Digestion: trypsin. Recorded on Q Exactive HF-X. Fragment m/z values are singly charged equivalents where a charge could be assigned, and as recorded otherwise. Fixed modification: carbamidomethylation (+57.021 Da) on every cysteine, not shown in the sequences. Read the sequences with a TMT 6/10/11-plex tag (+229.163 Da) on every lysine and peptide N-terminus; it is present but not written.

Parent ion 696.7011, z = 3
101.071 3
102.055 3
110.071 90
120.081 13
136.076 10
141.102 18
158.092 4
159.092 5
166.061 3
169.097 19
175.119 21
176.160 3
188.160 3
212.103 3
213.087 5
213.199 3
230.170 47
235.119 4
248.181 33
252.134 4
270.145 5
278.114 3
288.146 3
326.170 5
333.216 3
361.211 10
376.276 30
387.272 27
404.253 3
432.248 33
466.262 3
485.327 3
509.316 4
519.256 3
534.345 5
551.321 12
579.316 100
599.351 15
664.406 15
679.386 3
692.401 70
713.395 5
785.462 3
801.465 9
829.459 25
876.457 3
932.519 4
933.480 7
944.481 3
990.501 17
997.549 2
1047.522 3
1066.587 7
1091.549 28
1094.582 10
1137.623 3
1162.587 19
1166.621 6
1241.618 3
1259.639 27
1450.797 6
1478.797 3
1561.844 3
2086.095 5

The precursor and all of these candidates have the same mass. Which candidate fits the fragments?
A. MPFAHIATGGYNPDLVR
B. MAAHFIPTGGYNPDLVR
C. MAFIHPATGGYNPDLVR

Selected: C, MAFIHPATGGYNPDLVR. Matched ions (b and y): 11 for A, 11 for B and 16 for C.

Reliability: 99%
Annotation: 579.316 b3 | 110.071 immonium H | 692.401 b4 | 230.170 tag ion | 432.248 b2 | 1091.549 y10 | 387.272 y3 | 1259.639 y12 | 829.459 b5 | 175.119 y1 | 1162.587 y11 | 169.097 int. PA | 141.102 int. PA-CO | 990.501 y9 | 599.351 y5 | 664.406 a4 | 120.081 immonium F | 551.321 a3 | 136.076 immonium Y | 361.211 b1 | 801.465 a5 | 933.480 y8 | 713.395 y6 | 326.170 int. PDL | 270.145 int. PAT | 213.087 int. PD | 235.119 int. HP | 252.134 int. PAT-H2O | 158.092 y1-NH3 | 404.253 a2 | 333.216 a1 | 212.103 int. NP | 876.457 y7 | 278.114 int. YN | 1241.618 y12-H2O | 997.549 b7